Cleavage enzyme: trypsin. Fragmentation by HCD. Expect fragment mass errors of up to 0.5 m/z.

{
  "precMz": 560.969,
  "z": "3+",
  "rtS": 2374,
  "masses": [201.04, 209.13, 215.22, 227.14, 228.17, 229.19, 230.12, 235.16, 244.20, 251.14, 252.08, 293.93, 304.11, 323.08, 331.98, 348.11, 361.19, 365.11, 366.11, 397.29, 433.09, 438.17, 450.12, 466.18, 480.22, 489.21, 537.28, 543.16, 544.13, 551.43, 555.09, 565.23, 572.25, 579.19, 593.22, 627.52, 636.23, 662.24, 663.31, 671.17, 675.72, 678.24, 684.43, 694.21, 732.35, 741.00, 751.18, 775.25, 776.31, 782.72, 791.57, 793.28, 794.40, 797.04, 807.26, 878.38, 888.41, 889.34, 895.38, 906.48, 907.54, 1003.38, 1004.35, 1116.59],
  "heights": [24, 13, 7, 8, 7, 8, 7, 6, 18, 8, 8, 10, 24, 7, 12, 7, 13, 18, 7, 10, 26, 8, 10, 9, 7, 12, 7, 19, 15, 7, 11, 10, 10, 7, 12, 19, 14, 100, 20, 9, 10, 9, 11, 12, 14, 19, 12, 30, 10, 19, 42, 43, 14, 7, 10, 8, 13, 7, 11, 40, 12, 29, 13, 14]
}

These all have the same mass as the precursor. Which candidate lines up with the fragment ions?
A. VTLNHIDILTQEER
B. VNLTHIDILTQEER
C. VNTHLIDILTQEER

Candidate A: VTLNHIDILTQEER. How many b and y ions does each candidate match? 18 for A, 15 for B and 14 for C.

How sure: 99%
Fragment matches: b2 (201.04); y2 (304.11); b7++ (397.29); y3 (433.09); a5 (537.28); y4-H2O (543.16); precursor-H2O+++ (555.09); b5 (565.23); y10++ (627.52); y5 (662.24); y5 isotope (663.31); b6 (678.24); y11++ (684.43); y12++ (741.00); y6 (775.25); y6 isotope (776.31); y13++ (791.57); b7 (793.28); b7 isotope (794.40); y7 (888.41); y7 isotope (889.34); b8 (906.48); b8 isotope (907.54); y8 (1003.38); y8 isotope (1004.35); y9 (1116.59)